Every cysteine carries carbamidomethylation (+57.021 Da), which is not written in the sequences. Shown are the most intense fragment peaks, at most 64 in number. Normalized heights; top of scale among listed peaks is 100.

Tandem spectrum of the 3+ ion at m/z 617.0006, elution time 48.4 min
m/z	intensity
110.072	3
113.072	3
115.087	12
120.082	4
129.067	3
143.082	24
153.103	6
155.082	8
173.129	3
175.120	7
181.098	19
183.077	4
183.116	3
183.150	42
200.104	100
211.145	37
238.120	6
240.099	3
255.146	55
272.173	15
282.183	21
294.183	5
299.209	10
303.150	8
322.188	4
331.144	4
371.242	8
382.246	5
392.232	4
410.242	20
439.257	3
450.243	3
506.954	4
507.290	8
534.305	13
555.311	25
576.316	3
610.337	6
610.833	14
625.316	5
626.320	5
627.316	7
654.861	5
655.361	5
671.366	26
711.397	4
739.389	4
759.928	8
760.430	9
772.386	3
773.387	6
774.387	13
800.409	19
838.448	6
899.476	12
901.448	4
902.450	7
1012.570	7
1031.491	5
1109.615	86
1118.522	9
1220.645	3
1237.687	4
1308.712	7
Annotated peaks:
ion	m/z
b3	200.104
y9	1109.615
y2-17	255.146
PL-28 internal	183.150
PL internal	211.145
y5	671.366
y9^2	555.311
b2	143.082
PLA internal	282.183
PLAQ internal	410.242
y6	800.409
y2	272.173
y10-17^2	610.833
y4	534.305
y7	899.476
a2	115.087
y13^2 iso1	760.430
y3	371.242
a4	303.150
y13^2	759.928
y1	175.120
y11	1308.712
y8	1012.570
y10-18^2	610.337
y11^2 iso1	655.361
y11^2	654.861
y12^2	711.397
b4	331.144
PLVEH internal	576.316
PLVE internal	439.257
y7^2	450.243
AG internal	129.067
immonium H	110.072
y10-17	1220.645
Proposed peptide: AAGMPLAQPLVEHYVPR, 99%
Modifications: none
Molecular formula: C84H133N23O22S
Backbone bonds with an ion: 14 of 16
Protein match: Transcription factor SOX-13 (SOX13, Q9UN79)
Observed mass: 1847.980 Da
Stretches of unproven order: A7-Q8

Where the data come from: Organism: Homo sapiens. The protein sample was treated with trypsin for digestion. The spectra were recorded with HCD fragmentation.